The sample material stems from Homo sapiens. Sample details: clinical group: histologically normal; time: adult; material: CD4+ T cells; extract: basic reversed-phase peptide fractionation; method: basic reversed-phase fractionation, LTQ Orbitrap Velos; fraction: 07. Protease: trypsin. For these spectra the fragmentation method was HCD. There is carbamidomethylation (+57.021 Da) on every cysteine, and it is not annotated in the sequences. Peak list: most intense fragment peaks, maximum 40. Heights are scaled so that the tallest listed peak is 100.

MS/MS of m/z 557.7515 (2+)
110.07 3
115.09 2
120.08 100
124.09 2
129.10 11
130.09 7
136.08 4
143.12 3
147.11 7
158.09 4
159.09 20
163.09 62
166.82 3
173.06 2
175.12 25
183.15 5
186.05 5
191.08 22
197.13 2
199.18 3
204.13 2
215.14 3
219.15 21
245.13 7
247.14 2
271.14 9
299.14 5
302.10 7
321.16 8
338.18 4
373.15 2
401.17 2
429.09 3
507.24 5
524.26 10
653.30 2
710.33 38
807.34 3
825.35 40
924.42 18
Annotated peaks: 120.08 imm F; 136.08 imm Y; 158.09 y_1-17; 159.09 imm W; 163.09 a_1; 173.06 int(DG); 175.12 y_1; 191.08 b_1; 302.10 int(DGE); 321.16 y_2-17; 338.18 y_2; 373.15 int(GEW); 401.17 int(VDGE); 507.24 y_3-17; 524.26 y_3; 653.30 y_4; 710.33 y_5; 807.34 y_6-18; 825.35 y_6; 924.42 y_7
Best hit: [Carbamyl]-FVDGEWYR
Confidence: 99%
Runners-up: -
Modifications: carbamylation on the N-terminus
Monoisotopic mass: 1113.4880 Da
Explained intensity: 78%
Bonds covered: 7 of 7
Protein match: Staphylococcal nuclease domain-containing protein 1 (SND1, Q7KZF4)
Measured neutral mass: 1113.488 Da
Order not shown by the fragments: none